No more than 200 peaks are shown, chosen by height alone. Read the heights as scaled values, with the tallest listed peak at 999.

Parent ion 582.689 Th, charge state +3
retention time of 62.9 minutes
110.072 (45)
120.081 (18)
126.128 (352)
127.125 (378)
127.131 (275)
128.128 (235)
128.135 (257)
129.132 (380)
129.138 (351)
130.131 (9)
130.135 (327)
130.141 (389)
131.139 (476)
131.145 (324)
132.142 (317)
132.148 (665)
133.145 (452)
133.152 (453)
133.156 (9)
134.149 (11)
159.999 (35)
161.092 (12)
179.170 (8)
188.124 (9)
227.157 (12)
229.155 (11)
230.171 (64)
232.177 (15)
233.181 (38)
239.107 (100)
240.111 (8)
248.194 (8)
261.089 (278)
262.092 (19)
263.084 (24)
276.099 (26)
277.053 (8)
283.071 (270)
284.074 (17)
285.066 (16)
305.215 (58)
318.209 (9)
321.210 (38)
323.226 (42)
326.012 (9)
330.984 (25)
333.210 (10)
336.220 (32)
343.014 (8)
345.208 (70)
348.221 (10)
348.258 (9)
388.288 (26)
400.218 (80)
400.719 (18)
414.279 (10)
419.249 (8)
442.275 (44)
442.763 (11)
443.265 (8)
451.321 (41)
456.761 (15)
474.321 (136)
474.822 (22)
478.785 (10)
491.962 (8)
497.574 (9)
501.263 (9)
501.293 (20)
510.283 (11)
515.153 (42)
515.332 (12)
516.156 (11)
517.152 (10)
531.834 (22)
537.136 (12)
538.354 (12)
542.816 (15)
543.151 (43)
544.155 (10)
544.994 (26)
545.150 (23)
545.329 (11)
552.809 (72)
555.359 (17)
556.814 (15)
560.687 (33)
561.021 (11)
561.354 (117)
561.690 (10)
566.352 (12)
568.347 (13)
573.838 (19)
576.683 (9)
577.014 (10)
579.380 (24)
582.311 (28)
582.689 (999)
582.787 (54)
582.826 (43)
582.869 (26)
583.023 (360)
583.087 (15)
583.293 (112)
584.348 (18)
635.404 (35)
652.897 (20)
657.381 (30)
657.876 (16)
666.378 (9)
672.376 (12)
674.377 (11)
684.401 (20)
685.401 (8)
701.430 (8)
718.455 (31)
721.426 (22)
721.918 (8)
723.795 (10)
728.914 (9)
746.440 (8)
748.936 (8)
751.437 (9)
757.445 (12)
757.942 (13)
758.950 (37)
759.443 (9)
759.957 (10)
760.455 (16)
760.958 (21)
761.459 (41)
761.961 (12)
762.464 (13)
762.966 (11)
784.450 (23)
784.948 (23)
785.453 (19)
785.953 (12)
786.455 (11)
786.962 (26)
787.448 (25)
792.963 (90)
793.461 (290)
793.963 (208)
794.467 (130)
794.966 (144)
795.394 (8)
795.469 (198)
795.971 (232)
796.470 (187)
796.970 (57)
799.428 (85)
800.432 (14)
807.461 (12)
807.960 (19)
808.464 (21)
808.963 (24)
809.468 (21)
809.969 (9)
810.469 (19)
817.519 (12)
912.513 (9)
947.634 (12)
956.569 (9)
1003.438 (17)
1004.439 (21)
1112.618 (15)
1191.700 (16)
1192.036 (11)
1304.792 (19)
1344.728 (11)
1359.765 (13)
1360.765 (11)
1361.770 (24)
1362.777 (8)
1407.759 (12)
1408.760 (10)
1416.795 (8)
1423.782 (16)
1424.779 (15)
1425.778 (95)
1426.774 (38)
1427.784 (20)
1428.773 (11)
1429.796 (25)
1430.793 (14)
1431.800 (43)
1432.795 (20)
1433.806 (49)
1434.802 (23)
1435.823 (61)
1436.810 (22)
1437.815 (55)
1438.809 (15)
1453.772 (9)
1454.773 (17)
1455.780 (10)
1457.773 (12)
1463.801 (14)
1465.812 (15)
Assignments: y1 = 451.321, y2 = 579.380, y5 = 947.634, y5++ = 474.321, y6++ = 531.834, y7 = 1191.700, y8 = 1304.792, y8++ = 652.897, b1 = 442.275, b2 = 555.359, b3 = 684.401, b4 = 799.428, b4++ = 400.218, b5 = 912.513, b5++ = 456.761, b7++ = 584.348, y3-NH3 = 718.455, y4-NH3 = 817.519, a1 = 414.279, parent-H2O+++ = 576.683, parent+++ = 582.689, immonium H = 110.072, tag ion = 305.215, reporter = 126.128, reporter = 127.125, reporter = 127.131, reporter = 128.128, reporter = 128.135, reporter = 129.132, reporter = 129.138, reporter = 130.131, reporter = 130.135, reporter = 130.141, reporter = 131.139, reporter = 131.145, reporter = 132.142, reporter = 132.148, reporter = 133.145, reporter = 133.152, reporter = 133.156, reporter = 134.149, b4++ isotope = 400.719, y5++ isotope = 474.822, parent-H2O+++ isotope = 577.014, b3 isotope = 685.401, b4 isotope = 800.432
Candidate: (+304.21)-HLEDIVRQK(+304.21)
Confidence in the match: confident
Alternatives: -
PTMs: a TMTpro tag on the N-terminus and a TMTpro tag on K9; Molecular formula: C65[13C]14H134N18[15N]4O21; Monoisotopic mass: 1745.0445 Da; Share of listed intensity explained: 58%; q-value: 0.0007; Protein match: E3 ubiquitin-protein ligase TRIP12 (TRIP12, Q14669); Neutral mass: 1745.045 Da

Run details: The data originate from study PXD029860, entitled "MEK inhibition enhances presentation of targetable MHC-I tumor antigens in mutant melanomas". The sample material stems from Homo sapiens. MHC-I peptide immunoprecipitation from melanoma cell lines treated with MEK inhibitors (binimetinib or trametinib), multiplexed quantitative LC-MS/MS on Orbitrap Q Exactive HF-X or Orbitrap Exploris 480. Recorded for this sample: strain: IPC-298; material: melanoma cells. Cleavage enzyme: trypsin. Which instrument and fragmentation? Orbitrap Exploris 480 and HCD.